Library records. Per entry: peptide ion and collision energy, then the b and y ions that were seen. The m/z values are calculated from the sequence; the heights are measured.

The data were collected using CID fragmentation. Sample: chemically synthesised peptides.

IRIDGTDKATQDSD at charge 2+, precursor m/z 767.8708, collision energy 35
270.192=5% (b2+), 383.277=6% (b3+), 464.162=4% (y4+), 485.769=2% (b9++), 490.712=1% (y9++), 498.303=73% (b4+), 536.293=3% (b10++), 555.325=2% (b5+),
565.210=9% (y5+), 576.736=5% (y11++), 600.323=10% (b11++), 633.278=1% (y12++), 636.247=10% (y6+), 656.373=11% (b6+), 657.836=100% (b12++), 701.352=8% (b13++),
711.329=6% (y13++), 771.400=16% (b7+), 879.369=4% (y8+), 899.495=31% (b8+), 970.532=23% (b9+), 980.417=2% (y9+), 1037.438=44% (y10+), 1071.579=8% (b10+),
1152.465=4% (y11+), 1265.549=4% (y12+)

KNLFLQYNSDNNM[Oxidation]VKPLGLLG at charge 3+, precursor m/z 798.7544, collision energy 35
454.255=1% (b7++), 503.298=2% (b4+), 511.277=2% (b8++), 529.307=1% (y10++), 554.793=2% (b9++), 569.366=6% (y6+), 586.329=2% (y11++), 612.306=3% (b10++),
616.382=3% (b5+), 669.328=4% (b11++), 687.358=6% (y13++), 697.461=8% (y7+), 726.349=8% (b12++), 744.440=9% (b6+), 825.911=5% (y15++), 849.401=9% (b14++),
889.941=4% (y16++), 907.504=2% (b7+), 913.449=8% (b15++), 943.565=3% (y9+), 946.483=2% (y17++), 961.975=1% (b16++), 1018.517=6% (b17++), 1020.017=3% (y18++),
1021.547=2% (b8+), 1047.028=10% (b18++), 1057.607=2% (y10+), 1076.559=1% (y19++), 1103.570=100% (b19++), 1133.580=2% (y20++), 1223.605=2% (b10+)

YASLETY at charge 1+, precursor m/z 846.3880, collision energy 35
283.129=4% (y2+), 322.140=4% (b3+), 412.171=9% (y3+), 435.224=9% (b4+), 525.255=6% (y4+), 564.266=87% (b5+), 612.288=22% (y5+), 665.314=100% (b6+),
683.325=3% (y6+)

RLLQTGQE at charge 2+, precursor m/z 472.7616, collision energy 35
148.060=19% (y1+), 270.192=10% (b2+), 276.119=10% (y2+), 333.140=16% (y3+), 335.206=4% (b6++), 383.277=39% (b3+), 399.235=26% (b7++), 434.188=69% (y4+),
511.335=100% (b4+), 562.247=26% (y5+), 612.383=45% (b5+), 669.404=25% (b6+), 675.331=9% (y6+), 788.415=3% (y7+), 797.463=77% (b7+)

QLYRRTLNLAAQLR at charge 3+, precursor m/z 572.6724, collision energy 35
175.119=7% (y1+), 242.150=2% (b2+), 288.203=3% (y2+), 336.214=4% (y6++), 359.211=8% (b5++), 393.235=5% (y7++), 405.213=1% (b3+), 409.735=2% (b6++),
416.262=6% (y3+), 449.777=2% (y8++), 466.277=3% (b7++), 487.299=32% (y4+), 500.301=2% (y9++), 523.299=10% (b8++), 558.336=64% (y5+), 561.314=100% (b4+),
578.352=5% (y10++), 579.841=6% (b9++), 615.359=14% (b10++), 650.878=14% (b11++), 656.402=2% (y11++), 671.420=17% (y6+), 714.907=73% (b12++), 717.415=5% (b5+),
737.934=5% (y12++), 771.449=39% (b13++), 785.463=24% (y7+), 794.476=1% (y13++), 898.547=9% (y8+), 999.595=4% (y9+)